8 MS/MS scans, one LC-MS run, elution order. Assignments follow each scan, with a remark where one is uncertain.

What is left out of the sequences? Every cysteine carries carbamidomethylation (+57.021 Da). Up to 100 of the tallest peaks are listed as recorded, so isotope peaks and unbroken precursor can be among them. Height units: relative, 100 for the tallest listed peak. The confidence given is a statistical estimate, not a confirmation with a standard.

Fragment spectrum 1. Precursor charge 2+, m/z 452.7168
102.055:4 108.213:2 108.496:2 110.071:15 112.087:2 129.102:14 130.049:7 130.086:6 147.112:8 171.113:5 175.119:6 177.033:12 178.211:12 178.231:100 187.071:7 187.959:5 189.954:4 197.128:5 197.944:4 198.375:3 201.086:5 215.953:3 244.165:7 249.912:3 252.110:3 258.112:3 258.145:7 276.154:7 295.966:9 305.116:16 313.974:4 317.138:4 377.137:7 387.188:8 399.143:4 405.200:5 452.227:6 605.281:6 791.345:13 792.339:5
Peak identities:
mz,ion
147.112,y1 +K
276.154,y2 +E
405.200,y3 +E
605.281,y5 +AE
791.345,y7 +GE
171.113,b2 +IG
129.102,y1-H2O
130.086,y1-NH3
258.145,y2-H2O
387.188,y3-H2O
102.055,Imm-E
Possible sequences: {"IGEAEEEK": "95%"}
Bond coverage: 6 of 7
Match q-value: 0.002

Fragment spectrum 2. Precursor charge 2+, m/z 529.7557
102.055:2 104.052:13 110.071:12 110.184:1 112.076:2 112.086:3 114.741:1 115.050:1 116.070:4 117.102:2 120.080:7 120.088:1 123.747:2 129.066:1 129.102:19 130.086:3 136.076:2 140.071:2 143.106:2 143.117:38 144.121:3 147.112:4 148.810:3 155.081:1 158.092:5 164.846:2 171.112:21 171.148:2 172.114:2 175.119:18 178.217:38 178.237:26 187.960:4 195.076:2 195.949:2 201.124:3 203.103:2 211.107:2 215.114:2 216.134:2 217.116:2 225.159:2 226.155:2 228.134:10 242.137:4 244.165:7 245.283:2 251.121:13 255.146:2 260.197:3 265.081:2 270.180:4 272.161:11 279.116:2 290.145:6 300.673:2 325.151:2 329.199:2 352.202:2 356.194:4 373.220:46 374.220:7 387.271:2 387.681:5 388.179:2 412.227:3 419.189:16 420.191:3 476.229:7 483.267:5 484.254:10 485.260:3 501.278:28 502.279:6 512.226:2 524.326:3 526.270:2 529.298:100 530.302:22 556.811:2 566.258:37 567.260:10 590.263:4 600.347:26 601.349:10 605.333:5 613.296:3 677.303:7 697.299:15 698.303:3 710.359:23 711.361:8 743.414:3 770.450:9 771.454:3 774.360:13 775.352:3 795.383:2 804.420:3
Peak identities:
mz,ion
175.119,y1 +R
476.229,y4 +PM(+15.99)G
677.303,y6 +SN
774.360,y7 +P
387.681,y7²⁺
171.112,b2 +GL
158.092,y1-NH3
215.114,y2-NH3
412.227,y4-CH4SO
526.270,y5-CH4SO
710.359,y7-CH4SO
566.258,b6-NH3
143.117,a2
104.052,Imm-M
112.086,Imm-R-NH3
144.121,a2 iso1
172.114,b2 iso1
388.179,y7²⁺ iso1
567.260,b6-NH3 iso1
711.361,y7-CH4SO iso1
Possible sequences: {"GLNPSNPM(+15.99)GR": "85%"}
Bond coverage: 5 of 9
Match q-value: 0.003

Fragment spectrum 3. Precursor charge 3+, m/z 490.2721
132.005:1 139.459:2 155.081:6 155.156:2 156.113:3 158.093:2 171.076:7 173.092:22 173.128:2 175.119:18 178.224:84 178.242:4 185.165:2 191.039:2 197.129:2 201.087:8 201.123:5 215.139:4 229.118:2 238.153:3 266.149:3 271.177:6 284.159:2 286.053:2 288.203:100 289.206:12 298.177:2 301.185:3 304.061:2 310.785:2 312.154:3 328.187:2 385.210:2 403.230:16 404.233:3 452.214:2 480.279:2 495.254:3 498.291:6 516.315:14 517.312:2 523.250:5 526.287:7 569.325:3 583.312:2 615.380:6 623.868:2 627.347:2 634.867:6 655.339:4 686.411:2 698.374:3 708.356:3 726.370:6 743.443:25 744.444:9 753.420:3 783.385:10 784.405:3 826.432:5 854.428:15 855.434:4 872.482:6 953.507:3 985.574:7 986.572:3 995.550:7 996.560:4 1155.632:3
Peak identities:
mz,ion
175.119,y1 +R
288.203,y2 +L
403.230,y3 +D
516.315,y4 +I
615.380,y5 +V
686.411,y6 +A
783.385,b8
854.428,b9 +A
158.093,y1-NH3
271.177,y2-NH3
826.432,a9
328.187,internal-VID
289.206,y2 iso1
404.233,y3 iso1
855.434,b9 iso1
Possible sequences: {"NRGNGNGLAVIDLR": "80%", "NRGNGNLGAVIDLR": "10%"}
The order of two neighbouring residues is in doubt.

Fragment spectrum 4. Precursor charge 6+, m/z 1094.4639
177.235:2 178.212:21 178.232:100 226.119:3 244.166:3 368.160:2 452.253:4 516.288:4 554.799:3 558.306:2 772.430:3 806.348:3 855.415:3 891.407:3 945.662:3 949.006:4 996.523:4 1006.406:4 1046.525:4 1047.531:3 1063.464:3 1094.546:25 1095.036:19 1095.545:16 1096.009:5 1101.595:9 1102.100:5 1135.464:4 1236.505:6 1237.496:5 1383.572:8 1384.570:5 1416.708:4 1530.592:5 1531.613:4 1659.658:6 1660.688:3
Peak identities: no ion series assigned
Possible sequences: none found

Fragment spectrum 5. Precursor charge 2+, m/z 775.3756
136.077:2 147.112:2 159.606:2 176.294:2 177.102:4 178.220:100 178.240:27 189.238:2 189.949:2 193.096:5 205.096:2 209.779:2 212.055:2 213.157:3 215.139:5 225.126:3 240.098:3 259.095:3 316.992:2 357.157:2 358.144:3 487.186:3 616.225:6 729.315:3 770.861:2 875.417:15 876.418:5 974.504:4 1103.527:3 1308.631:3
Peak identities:
mz,ion
147.112,y1 +K
875.417,y7
974.504,y8 +V
1103.527,y9 +E
225.126,b2-H2O
215.139,a2
876.418,y7 iso1
Possible sequences: {"ELGFEVPMEEEIK": "75%"}

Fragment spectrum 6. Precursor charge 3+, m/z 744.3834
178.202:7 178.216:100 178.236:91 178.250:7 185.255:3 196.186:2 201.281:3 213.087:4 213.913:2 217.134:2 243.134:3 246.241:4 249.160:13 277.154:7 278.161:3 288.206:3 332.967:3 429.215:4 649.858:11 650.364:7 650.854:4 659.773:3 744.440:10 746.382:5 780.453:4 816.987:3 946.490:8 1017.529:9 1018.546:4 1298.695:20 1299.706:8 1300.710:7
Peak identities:
mz,ion
746.382,y6
946.490,y8 +SI
1017.529,y9 +A
1298.695,y12 +PAL
649.858,y12²⁺
277.154,b2 +LY
249.160,a2
650.364,y12²⁺ iso1
1299.706,y12 iso1
1300.710,y12 iso2
Possible sequences: {"LYEAPDPFPALASIAEQDRK": "90%"}
Bond coverage: 5 of 19
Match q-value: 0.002

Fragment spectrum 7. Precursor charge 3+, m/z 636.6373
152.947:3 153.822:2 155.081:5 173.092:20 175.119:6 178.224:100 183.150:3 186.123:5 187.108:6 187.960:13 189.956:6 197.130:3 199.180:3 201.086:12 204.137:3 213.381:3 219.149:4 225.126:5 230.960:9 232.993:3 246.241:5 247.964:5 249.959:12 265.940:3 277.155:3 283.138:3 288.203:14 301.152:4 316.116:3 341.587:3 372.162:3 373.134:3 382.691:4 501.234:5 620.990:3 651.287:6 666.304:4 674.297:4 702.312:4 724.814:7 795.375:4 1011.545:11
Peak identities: no ion series assigned
Possible sequences: no peptide assigned

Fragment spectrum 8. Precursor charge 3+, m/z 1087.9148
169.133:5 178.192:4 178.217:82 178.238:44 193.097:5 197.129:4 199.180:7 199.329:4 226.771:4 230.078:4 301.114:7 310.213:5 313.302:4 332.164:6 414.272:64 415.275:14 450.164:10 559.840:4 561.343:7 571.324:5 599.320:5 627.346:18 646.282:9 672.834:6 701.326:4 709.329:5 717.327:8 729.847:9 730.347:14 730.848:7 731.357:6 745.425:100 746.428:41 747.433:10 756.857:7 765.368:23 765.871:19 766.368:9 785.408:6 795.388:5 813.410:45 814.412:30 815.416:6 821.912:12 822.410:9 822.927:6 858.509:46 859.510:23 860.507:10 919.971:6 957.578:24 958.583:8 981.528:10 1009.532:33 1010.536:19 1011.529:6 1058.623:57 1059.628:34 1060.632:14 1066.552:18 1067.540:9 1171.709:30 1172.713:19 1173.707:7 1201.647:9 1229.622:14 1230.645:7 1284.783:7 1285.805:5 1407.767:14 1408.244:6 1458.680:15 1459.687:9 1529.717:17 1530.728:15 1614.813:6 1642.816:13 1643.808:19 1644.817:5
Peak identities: no ion series assigned
Possible sequences: not identified

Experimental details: Species sampled: Arabidopsis thaliana. The study asks whether the Arabidopsis histone chaperone ASF1 works with the HIRA (H3.3) or CAF-1 (H3.1) deposition pathway. Immunoprecipitation-mass spectrometry of tagged ASF1A and ASF1B from inflorescences identified interacting proteins, alongside genetic, chromatin and transcriptomic analyses of asf1 mutants. Recorded for this sample: strain: Col-0; method: IP-MS, 140 min gradient, Orbitrap. Digestion of the proteins employed trypsin. How were the ions fragmented? By HCD.